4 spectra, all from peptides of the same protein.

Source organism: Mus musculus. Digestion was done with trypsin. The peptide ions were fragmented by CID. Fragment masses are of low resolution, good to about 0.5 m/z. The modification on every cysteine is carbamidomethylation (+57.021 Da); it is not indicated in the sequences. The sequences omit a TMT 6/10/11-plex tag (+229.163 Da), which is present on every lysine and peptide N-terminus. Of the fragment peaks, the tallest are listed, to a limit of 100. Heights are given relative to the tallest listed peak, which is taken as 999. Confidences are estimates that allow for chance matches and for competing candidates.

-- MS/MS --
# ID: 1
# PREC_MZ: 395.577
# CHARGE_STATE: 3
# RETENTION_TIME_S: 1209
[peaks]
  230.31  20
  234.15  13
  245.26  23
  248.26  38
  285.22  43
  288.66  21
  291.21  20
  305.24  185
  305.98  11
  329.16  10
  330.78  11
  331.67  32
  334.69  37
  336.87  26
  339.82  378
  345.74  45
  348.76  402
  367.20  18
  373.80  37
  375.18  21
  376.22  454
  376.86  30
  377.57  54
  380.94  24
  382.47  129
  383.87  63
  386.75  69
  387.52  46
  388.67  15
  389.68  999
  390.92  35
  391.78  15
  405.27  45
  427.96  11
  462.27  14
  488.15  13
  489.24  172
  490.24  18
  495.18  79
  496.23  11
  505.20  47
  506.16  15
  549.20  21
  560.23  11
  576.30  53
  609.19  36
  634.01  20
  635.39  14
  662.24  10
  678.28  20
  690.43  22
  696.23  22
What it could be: {"HGANSLK": "99%"}
Matched peaks: b4^2 305.24 | b5-H2O^2 339.82 | y4^2 345.74 | b5^2 348.76 | y1 376.22 | parent-H2O^3 389.68 | b6^2 405.27 | y2 489.24 | y2+i 490.24 | b3 495.18 | b3+i 496.23 | y3 576.30 | b4 609.19 | y4 690.43 | b5 696.23

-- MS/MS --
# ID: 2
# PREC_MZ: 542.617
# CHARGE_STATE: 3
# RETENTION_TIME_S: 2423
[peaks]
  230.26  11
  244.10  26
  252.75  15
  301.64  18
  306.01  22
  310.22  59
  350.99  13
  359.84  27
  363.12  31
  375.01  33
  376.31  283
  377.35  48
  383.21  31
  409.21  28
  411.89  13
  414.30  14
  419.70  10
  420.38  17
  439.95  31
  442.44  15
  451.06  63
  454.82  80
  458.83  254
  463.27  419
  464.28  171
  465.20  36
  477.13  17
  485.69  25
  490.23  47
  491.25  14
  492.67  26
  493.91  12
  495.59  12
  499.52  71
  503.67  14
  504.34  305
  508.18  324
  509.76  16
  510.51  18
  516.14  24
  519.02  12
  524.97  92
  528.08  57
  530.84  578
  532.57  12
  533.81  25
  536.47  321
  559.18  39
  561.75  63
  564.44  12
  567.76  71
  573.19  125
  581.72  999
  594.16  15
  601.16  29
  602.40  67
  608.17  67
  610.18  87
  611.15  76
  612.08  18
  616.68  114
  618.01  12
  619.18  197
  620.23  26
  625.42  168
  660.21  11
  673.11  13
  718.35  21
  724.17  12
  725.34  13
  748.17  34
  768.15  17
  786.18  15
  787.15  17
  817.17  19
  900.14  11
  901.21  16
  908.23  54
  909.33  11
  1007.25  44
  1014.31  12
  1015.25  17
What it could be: {"NFQECVDQK": "99%"}
Matched peaks: y4^2 359.84 | y1 376.31 | y1+i 377.35 | y5^2 439.95 | b5^2 454.82 | a2 463.27 | parent-H2O^3 536.47 | b7^2 561.75 | b8-H2O^2 616.68 | b3 or y3 619.18 | y4 718.35 | b4 748.17 | b5 908.23 | b5+i 909.33

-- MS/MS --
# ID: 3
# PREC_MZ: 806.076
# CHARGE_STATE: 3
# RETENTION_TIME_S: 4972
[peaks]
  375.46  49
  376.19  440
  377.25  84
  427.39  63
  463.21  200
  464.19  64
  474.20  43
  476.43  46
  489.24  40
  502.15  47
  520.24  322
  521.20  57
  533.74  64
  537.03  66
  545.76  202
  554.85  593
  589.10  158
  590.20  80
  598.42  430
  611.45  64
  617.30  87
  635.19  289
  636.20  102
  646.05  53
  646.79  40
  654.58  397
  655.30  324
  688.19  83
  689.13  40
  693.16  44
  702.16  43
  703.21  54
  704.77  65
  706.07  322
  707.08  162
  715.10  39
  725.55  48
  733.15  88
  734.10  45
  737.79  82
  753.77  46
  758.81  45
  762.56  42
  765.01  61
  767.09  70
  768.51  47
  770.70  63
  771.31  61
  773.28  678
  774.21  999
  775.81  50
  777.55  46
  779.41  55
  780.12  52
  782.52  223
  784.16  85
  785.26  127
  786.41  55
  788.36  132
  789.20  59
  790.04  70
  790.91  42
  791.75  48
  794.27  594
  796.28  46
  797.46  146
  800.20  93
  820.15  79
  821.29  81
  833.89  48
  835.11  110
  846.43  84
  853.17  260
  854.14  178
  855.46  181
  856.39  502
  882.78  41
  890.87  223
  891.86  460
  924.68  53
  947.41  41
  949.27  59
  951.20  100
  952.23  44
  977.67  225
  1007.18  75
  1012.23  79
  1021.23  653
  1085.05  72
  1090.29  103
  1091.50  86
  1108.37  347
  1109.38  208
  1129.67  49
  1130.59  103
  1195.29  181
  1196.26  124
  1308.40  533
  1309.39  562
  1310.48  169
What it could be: {"VYQAEMDELPSAFADGSK": "99%"}
Matched peaks: y1 376.19 | y1+i 377.25 | y2 463.21 | y3-H2O 502.15 | y3 520.24 | y3+i 521.20 | y9-H2O^2 545.76 | y9^2 554.85 | y4 635.19 | y4+i 636.20 | b9^2 654.58 | y5-H2O 688.19 | y5-H2O+i 689.13 | b10^2 703.21 | y5 706.07 | y5+i 707.08 | y12^2 733.15 | b11-H2O^2 737.79 | b12-H2O^2 773.28 | b12^2 782.52 | parent-H2O^3 800.20 | b5 820.15 | y6 853.17 | y6+i 854.14 | b13^2 856.39 | b14^2 891.86 | b6 951.20 | b6+i 952.23 | b16^2 977.67 | b17^2 1021.23 | y9 1108.37 | y9+i 1109.38 | b8 1195.29 | b8+i 1196.26 | b9 1308.40

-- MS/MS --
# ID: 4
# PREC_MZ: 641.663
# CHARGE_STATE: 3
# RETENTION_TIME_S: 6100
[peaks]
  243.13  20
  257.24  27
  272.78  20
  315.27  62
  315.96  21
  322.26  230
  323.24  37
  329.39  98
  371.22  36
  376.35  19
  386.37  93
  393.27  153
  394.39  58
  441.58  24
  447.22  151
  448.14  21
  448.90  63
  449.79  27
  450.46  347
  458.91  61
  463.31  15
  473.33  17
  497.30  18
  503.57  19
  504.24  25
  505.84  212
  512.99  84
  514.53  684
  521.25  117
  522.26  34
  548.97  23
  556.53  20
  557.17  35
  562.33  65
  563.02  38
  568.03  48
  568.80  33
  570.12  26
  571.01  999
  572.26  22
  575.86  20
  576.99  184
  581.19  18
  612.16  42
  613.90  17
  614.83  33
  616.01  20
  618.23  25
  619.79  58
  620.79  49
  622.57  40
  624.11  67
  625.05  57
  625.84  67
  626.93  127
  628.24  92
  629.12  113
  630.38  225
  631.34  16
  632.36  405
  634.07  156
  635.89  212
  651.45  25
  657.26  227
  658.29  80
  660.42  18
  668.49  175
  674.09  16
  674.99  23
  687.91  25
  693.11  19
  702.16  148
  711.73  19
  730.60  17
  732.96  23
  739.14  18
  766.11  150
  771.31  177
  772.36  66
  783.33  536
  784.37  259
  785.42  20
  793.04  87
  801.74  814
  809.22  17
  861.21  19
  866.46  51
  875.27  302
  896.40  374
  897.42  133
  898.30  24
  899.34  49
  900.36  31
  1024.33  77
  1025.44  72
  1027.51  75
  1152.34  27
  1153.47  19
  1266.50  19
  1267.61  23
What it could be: {"GCPLNQQIDFQAFR": "99%"}
Matched peaks: y2 322.26 | b4^2 329.39 | b5^2 386.37 | y3 393.27 | y3+i 394.39 | b2 447.22 | b2+i 448.14 | y7^2 448.90 | b6^2 450.46 | y8^2 512.99 | b7^2 514.53 | y4 521.25 | y4+i 522.26 | b8^2 571.01 | y9^2 576.99 | b9^2 628.24 | y10^2 634.07 | parent-H2O^3 635.89 | b4 657.26 | b4+i 658.29 | y5 668.49 | b10^2 702.16 | b11^2 766.11 | b5 771.31 | b5+i 772.36 | y6 783.33 | y6+i 784.37 | b12^2 801.74 | b13^2 875.27 | y7 896.40 | y7+i 897.42 | b6 899.34 | b6+i 900.36 | b7 1027.51

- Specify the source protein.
  Repulsive guidance molecule A (Rgma, Q6PCX7).

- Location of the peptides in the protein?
  NFQECVDQK (223-231), VYQAEMDELPSAFADGSK (232-249), HGANSLK (255-261), GCPLNQQIDFQAFR (319-332).

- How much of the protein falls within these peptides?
  48/454 residues (11%).